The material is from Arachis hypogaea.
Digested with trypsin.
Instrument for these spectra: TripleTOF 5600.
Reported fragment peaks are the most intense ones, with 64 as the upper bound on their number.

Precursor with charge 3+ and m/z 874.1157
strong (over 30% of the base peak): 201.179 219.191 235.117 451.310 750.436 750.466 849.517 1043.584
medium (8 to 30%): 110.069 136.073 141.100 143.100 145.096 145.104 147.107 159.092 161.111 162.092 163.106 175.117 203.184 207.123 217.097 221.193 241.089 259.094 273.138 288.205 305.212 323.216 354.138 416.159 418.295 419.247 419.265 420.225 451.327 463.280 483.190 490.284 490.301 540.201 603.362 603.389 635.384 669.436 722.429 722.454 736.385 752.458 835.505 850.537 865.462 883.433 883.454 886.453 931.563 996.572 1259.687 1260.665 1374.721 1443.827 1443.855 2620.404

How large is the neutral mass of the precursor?
That works out to 2619.325 Da: (m/z − 1.00728) × 3.

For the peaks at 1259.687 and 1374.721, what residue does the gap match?
A difference of 115.034 is observed; it matches asparagine (N) with deamidation, residue mass 115.027.

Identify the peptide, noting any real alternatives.
1. [iTRAQ8plex]-NALFVPHYN[Deamidated]TN[Deamidated]AHSIIYALR: very likely

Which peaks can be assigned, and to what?
Imm-H 110.069 | Imm-Y 136.073 | y1+ 175.117 | y2+ 288.205 | intact tag 305.212 | internal HYN[Deamidated] 416.159 | b2+ 490.301 | y5+ 635.384 | a4+ 722.454 | b4+ 750.436 | y7+ 835.505 | b5+ 849.517 | y15++ 886.453 | y9+ 1043.584 | y11+ 1259.687 | y12+ 1374.721 | parent+ 2620.404

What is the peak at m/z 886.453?
The m/z 886.453 peak is y15++, meaning the last 15 residues (PHYNTNAHSIIYALR), charge 2+.